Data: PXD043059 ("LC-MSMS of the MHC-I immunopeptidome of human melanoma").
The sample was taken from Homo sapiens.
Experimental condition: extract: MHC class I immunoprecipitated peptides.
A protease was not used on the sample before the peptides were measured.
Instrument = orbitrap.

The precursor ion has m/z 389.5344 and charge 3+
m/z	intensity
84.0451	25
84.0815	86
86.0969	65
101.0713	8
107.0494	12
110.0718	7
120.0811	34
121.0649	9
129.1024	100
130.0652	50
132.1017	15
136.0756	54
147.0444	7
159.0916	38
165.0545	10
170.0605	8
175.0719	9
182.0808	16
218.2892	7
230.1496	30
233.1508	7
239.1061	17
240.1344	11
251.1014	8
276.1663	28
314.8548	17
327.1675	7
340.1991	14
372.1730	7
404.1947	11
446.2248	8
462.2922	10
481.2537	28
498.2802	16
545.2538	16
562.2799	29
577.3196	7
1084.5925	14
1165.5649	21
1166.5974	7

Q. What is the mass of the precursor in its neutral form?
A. The expression (m/z − 1.00728) × 3 evaluates to 1165.581 Da.

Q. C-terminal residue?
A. Leucine or isoleucine, symbol L/I.

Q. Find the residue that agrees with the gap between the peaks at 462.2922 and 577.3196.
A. With a residue mass of 115.0269, aspartate (D) matches the gap of 115.0274.

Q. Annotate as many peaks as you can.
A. 84.0815 = imm. K-NH3, 86.0969 = imm. L/I, 159.0916 = imm. W, 120.0811 = b2-H2O(2+), 84.0451 = imm. Q-NH3, 132.1017 = y1, 340.1991 = b3-CH4SO, 404.1947 = b3, 240.1344 = b2-NH3, 462.2922 = y4, 446.2248 = int. DTKT, 101.0713 = imm. Q, 233.1508 = y2, 577.3196 = y5

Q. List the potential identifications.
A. KQM(+15.99)WDTKTL
How sure: 0.99

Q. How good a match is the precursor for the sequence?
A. The theoretical value, m/z 389.5340, yields a relative error of +1.0 ppm.

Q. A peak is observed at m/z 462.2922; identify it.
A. m/z 462.2922 = y4; the last 4 residues (TKTL), charge 1+.

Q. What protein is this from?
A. WD repeat and FYVE domain-containing protein 1 (WDFY1, Q8IWB7), residues 299 to 307.

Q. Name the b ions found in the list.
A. b3.